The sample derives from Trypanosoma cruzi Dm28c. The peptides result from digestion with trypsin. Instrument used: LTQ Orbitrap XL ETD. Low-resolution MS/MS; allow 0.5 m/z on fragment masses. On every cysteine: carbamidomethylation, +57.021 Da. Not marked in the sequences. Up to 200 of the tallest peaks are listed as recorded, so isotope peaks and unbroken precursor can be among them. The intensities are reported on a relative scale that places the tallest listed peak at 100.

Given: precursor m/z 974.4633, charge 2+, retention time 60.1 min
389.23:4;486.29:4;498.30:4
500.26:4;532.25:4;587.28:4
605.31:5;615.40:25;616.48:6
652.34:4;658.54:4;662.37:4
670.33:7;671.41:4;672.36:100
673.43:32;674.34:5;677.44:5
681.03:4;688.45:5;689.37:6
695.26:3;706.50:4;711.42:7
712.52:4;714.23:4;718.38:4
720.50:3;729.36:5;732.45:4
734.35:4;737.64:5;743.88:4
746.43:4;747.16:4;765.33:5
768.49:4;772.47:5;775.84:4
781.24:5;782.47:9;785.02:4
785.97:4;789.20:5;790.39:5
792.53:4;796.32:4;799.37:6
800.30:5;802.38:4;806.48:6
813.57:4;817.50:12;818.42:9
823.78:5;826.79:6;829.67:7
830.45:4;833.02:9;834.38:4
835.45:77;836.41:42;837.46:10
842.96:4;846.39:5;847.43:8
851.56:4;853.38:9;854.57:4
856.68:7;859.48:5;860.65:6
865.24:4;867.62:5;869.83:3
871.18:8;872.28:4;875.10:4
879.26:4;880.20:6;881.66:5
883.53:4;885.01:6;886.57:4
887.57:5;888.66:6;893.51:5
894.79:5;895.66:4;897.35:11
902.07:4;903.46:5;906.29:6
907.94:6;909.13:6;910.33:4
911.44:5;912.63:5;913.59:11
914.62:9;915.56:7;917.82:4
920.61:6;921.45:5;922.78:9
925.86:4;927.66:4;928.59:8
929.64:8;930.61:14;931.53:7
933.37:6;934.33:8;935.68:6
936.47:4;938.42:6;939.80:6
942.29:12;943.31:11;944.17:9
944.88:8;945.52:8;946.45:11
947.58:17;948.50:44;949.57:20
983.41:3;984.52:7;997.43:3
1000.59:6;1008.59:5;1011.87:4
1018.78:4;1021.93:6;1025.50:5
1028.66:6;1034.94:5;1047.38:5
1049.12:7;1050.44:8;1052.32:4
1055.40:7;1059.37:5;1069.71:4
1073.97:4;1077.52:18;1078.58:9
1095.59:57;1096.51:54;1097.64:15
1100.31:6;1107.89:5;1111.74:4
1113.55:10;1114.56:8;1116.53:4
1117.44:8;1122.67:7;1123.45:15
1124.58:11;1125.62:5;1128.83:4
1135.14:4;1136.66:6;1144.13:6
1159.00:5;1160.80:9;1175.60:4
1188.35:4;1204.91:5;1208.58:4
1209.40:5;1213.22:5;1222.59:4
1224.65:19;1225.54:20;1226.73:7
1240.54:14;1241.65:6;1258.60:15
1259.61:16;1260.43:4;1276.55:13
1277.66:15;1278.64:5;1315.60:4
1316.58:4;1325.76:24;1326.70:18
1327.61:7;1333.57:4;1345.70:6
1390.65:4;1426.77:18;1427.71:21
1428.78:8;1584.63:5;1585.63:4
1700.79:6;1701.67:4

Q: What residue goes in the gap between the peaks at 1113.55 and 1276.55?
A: Gap: 163.00 | Match: tyrosine (Y) | Residue mass: 163.06

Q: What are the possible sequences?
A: TFDGTTTEFLYGPEEIK (0.99)

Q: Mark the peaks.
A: y3 389.23 | y5 615.40 | y6 672.36 | y7 835.45 | y8 948.50 | y9 1095.59 | y10 1224.65 | y11 1325.76 | y12 1426.77 | b8 853.38 | b10 1113.55 | b11 1276.55 | b12 1333.57 | y4-H2O 500.26 | y7-H2O 817.50 | y8-H2O 930.61 | y9-H2O 1077.52 | b6-H2O 605.31 | b11-H2O 1258.60 | b12-H2O 1315.60 | y5+i 616.48 | y6+i 673.43 | y7+i 836.41 | b8+i 854.57 | y8+i 949.57 | b10+i 1114.56 | y11+i 1326.70

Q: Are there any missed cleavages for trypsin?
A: None present.